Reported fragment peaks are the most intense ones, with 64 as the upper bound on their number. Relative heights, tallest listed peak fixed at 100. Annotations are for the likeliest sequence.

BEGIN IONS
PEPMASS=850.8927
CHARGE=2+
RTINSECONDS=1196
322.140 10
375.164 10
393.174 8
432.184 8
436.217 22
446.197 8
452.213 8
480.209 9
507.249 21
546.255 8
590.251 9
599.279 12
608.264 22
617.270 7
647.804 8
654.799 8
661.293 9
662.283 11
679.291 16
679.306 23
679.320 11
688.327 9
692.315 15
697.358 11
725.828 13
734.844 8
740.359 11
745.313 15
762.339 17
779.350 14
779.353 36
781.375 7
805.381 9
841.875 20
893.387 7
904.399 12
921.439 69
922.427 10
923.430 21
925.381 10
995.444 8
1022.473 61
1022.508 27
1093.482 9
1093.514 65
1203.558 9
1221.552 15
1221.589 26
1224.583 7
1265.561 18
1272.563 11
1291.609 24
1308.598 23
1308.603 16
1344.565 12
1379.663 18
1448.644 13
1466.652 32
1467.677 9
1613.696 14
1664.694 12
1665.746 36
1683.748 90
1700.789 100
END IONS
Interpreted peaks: 322.140 b3, 375.164 b4-H2O, 393.174 b4, 436.217 y4, 452.213 y10-H2O++, 480.209 b5, 507.249 y5, 590.251 b6-H2O, 608.264 b6, 654.799 y14++, 661.293 b7-H2O, 662.283 b7-NH3, 679.306 b7, 692.315 y7, 762.339 b8-H2O, 779.353 y8, 841.875 precursor-H2O++, 904.399 b10-H2O, 921.439 y10, 922.427 b10, 1022.473 y11, 1093.514 y12, 1203.558 y13-H2O, 1221.589 y13, 1265.561 b14, 1291.609 y14-NH3, 1308.603 y14, 1379.663 y15, 1448.644 y16-H2O, 1466.652 y16
Shortlist:
#1 AYSASQATAASNAASSSR [firm]
Mods: none
Theoretical neutral mass: 1699.7762 Da
Mass error: -3.1 ppm
Share of listed intensity explained: 52%
Measured neutral mass: 1699.771 Da
Order not shown by the fragments: A1-Y2, N12-A13, S15-R18

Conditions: The sample was digested using trypsin. Which instrument? timsTOF Pro.